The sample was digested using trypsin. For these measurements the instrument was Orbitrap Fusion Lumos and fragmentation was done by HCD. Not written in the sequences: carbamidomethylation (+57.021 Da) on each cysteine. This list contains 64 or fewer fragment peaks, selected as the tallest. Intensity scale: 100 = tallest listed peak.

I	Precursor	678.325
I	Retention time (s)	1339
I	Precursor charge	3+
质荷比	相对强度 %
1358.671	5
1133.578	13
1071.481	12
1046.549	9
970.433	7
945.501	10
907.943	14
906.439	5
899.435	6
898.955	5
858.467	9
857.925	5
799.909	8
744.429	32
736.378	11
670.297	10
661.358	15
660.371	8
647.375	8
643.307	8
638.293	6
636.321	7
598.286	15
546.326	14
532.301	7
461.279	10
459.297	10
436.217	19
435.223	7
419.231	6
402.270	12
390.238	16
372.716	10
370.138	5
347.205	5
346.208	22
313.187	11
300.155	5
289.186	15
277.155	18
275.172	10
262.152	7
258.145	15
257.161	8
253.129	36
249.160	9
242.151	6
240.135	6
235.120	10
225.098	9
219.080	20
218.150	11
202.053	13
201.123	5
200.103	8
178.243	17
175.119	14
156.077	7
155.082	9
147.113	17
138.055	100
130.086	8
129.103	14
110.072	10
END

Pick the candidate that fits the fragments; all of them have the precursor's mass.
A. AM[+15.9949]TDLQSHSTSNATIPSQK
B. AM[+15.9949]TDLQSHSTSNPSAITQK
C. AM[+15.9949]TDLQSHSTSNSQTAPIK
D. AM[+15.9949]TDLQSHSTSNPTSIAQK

It's D: AM[+15.9949]TDLQSHSTSNPTSIAQK.

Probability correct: 99%
Peak annotations: 147.113 y1 +K, 275.172 y2 +Q, 346.208 y3 +A, 459.297 y4 +I, 546.326 y5 +S, 647.375 y6 +T, 744.429 y7 +P, 372.716 y7++, 858.467 y8 +N, 945.501 y9 +S, 1046.549 y10 +T, 1133.578 y11 +S, 799.909 y15++, 907.943 y17++ +TD, 219.080 b2 +AM[+15.9949], 129.103 y1-H2O, 130.086 y1-NH3, 257.161 y2-H2O, 258.145 y2-NH3, 899.435 y17-NH3++, 155.082 b2-CH4SO, 313.187 internal-IAQ, 110.072 imm(H)